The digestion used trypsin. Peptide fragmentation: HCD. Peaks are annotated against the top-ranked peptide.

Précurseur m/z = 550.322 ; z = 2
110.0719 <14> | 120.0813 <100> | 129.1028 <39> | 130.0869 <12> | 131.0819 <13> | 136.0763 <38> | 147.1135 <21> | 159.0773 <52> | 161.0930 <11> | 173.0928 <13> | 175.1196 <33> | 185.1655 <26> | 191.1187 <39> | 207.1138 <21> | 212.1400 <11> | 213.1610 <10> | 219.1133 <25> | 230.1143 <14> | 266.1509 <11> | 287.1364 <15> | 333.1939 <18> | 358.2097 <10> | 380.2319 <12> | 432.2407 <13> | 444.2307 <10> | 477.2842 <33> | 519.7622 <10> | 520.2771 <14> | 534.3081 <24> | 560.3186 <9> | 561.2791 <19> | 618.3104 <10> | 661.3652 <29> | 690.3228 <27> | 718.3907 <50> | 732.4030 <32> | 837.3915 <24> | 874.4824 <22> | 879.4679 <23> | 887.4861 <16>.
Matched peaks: 129.1028: y1-H2O, 185.1655: a2, 147.1135: y1, 887.4861: y8, 130.0869: y1-NH3, 213.1610: b2
Candidates, best first:
#1 IVEIQGEALK, 0.30
Precursor neutral mass: 1098.629 Da